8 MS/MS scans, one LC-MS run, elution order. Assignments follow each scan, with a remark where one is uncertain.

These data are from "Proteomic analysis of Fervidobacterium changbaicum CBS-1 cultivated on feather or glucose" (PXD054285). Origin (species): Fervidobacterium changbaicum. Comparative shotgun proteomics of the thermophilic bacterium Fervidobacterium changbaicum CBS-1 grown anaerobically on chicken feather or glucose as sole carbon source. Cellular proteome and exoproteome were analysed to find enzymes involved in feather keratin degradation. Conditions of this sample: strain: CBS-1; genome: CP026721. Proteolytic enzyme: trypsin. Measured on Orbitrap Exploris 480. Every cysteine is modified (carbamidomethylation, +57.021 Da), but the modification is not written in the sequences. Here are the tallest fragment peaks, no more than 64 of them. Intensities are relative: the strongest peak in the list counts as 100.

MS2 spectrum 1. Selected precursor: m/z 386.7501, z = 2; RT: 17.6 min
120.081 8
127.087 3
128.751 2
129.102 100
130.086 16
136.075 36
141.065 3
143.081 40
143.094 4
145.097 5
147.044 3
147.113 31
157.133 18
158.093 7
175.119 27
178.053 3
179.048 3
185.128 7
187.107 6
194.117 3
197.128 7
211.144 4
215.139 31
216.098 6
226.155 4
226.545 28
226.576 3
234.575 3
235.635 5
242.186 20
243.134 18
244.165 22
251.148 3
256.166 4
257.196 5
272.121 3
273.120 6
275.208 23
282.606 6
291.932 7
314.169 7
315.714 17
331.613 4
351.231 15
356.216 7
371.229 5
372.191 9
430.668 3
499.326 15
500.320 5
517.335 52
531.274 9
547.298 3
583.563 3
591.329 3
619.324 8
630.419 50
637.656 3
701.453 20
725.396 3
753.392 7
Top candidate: AAIELKK [0.98]
Explained intensity: 52%
Bonds covered: 5 of 6
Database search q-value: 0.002
Neutral mass: 771.486 Da
Labelled peaks:
* 129.102 = y1-H2O
* 130.086 = y1-NH3
* 143.081 = b2
* 147.113 = y1
* 256.166 = b3
* 257.196 = y2-H2O
* 275.208 = y2
* 314.169 = int AIE
* 315.714 = y5++
* 351.231 = y6++
* 356.216 = int IEL
* 371.229 = int ELK
* 499.326 = y4-H2O
* 517.335 = y4
* 630.419 = y5
* 701.453 = y6

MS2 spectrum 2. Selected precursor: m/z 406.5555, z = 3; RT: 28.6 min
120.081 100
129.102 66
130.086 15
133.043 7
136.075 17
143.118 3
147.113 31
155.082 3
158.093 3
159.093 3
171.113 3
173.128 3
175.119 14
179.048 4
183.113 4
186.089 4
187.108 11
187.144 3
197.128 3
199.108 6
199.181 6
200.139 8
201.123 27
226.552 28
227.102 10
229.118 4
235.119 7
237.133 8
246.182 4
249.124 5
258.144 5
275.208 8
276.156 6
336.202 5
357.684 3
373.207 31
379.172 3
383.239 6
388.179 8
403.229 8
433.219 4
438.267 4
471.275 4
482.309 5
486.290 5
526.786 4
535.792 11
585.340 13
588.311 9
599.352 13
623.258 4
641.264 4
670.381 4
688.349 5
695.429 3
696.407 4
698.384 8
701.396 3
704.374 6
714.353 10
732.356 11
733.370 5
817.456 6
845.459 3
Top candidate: FERPTTLPEK [0.99]
Explained intensity: 56%
Bonds covered: 7 of 9
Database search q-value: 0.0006
Neutral mass: 1216.645 Da
Labelled peaks:
* 120.081 = imm(F)
* 129.102 = y1-H2O
* 130.086 = y1-NH3
* 147.113 = y1
* 171.113 = int PT-CO
* 187.108 = y3++
* 199.108 = int PT
* 227.102 = int PE
* 249.124 = a2
* 258.144 = y2-H2O
* 276.156 = y2
* 357.684 = b6-H2O++
* 373.207 = y3
* 433.219 = b3
* 471.275 = y8++
* 486.290 = y4
* 526.786 = y9-H2O++
* 535.792 = y9++
* 670.381 = y6-H2O
* 704.374 = a6
* 714.353 = b6-H2O
* 732.356 = b6
* 817.456 = a7
* 845.459 = b7

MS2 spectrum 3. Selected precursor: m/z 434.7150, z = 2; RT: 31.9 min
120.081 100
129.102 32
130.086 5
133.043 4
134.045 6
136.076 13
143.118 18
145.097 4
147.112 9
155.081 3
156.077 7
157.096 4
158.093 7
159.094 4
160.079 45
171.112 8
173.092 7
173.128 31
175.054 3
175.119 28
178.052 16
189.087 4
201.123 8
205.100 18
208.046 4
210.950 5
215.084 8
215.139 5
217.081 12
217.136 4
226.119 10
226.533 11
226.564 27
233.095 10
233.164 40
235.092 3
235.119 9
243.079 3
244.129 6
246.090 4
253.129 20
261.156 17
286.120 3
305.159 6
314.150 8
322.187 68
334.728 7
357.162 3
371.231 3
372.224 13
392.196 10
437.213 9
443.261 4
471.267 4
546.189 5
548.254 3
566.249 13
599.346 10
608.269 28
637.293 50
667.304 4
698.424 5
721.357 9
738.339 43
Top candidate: FLSEMNK [0.65]
Neutral mass: 867.415 Da
Labelled peaks:
* 120.081 = imm(F)
* 129.102 = y1-H2O
* 130.086 = y1-NH3
* 147.112 = y1
* 233.164 = a2
* 244.129 = y2-NH3
* 261.156 = b2
* 392.196 = y3
* 608.269 = b5
* 721.357 = y6

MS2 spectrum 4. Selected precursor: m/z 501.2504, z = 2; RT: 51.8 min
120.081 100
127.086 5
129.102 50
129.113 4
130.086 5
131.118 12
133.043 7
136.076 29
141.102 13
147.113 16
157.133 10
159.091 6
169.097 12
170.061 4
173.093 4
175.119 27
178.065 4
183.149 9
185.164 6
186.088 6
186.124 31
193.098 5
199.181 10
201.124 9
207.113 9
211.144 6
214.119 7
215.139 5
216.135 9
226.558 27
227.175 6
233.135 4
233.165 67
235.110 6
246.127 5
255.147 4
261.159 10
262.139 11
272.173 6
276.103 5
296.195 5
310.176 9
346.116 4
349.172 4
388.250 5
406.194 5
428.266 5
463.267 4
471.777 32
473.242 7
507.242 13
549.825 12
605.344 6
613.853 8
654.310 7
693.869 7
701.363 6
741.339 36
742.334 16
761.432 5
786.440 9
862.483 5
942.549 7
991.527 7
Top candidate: FISFTGSKD [0.95]
Explained intensity: 32%
Bonds covered: 6 of 8
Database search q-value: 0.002
Neutral mass: 1000.486 Da
Labelled peaks:
* 120.081 = imm(F)
* 233.165 = a2
* 261.159 = b2
* 262.139 = y2
* 349.172 = y3
* 406.194 = y4
* 507.242 = y5
* 654.310 = y6
* 741.339 = y7

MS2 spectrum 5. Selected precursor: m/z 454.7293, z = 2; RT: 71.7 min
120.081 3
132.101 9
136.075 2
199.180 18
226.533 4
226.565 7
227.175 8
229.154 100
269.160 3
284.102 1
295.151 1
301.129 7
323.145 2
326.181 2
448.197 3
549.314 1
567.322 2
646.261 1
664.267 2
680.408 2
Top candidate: YHFSELL [0.75]
Neutral mass: 907.444 Da
Labelled peaks:
* 120.081 = imm(F)
* 132.101 = y1
* 136.075 = imm(Y)
* 227.175 = y2-H2O
* 301.129 = b2
* 448.197 = b3
* 646.261 = b5-H2O
* 664.267 = b5

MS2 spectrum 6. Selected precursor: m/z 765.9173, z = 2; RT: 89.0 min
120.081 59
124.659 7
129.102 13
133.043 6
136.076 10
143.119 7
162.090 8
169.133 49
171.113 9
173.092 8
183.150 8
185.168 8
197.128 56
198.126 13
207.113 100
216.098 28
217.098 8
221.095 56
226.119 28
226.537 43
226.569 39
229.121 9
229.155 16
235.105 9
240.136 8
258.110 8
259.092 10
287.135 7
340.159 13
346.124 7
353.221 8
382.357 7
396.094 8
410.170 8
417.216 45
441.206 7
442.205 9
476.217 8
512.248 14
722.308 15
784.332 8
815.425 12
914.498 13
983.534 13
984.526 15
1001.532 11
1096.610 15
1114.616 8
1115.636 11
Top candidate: IKEIMEAVSIPVMA [0.90]
Explained intensity: 19%
Bonds covered: 5 of 13
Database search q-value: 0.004
Neutral mass: 1529.820 Da
Labelled peaks:
* 221.095 = y2
* 353.221 = b3-H2O
* 417.216 = y4
* 815.425 = b7
* 914.498 = b8
* 1001.532 = b9
* 1096.610 = b10-H2O
* 1114.616 = b10

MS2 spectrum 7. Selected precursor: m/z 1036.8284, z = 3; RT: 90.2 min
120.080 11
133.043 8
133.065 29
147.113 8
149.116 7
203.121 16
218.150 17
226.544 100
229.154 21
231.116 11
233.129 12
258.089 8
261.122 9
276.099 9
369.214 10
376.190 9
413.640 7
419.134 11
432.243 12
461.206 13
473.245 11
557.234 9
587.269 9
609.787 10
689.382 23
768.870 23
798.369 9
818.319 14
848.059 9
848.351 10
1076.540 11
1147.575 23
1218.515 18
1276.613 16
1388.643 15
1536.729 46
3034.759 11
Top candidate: MVIESTNPCGEIGLAPYEACNLGSIDVAK [0.90]
Explained intensity: 49%
Bonds covered: 11 of 28
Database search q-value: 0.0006
Neutral mass: 3107.463 Da
Labelled peaks:
* 133.043 = imm(C(cam))
* 147.113 = y1
* 203.121 = a2
* 218.150 = y2
* 231.116 = b2
* 233.129 = int PY-CO
* 258.089 = int PC
* 261.122 = int PY
* 432.243 = y4
* 461.206 = int APYE
* 473.245 = b4
* 557.234 = int PCGEI
* 689.382 = y7
* 768.870 = y14++
* 1076.540 = y10
* 1147.575 = y11
* 1218.515 = b11
* 1276.613 = y12
* 1536.729 = y14

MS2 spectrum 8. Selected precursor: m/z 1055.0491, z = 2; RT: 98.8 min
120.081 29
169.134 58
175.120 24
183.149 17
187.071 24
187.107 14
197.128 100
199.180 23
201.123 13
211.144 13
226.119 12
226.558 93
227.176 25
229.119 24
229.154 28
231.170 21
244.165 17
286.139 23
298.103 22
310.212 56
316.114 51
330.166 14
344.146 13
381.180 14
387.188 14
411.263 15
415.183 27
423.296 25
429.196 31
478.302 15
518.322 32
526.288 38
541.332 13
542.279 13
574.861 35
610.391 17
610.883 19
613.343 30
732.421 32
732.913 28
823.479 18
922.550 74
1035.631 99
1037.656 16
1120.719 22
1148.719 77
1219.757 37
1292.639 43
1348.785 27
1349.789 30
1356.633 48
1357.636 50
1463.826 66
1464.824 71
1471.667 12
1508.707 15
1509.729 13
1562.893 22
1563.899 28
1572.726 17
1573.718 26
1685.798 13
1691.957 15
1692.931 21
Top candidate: ILPVITDPFSSELSDISM[+15.9949]K isolated at M+1 [0.85]
Explained intensity: 17%
Bonds covered: 6 of 18
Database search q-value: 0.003
Neutral mass: 2108.084 Da (M+1 peak)
Labelled peaks:
* 120.081 = imm(F)
* 199.180 = a2
* 227.176 = b2
* 381.180 = y3
* 423.296 = b4
* 1292.639 = y12-CH4SO
* 1356.633 = y12
* 1357.636 = y12 13C
* 1471.667 = y13
* 1508.707 = y14-CH4SO
* 1572.726 = y14
* 1573.718 = y14 13C
* 1685.798 = y15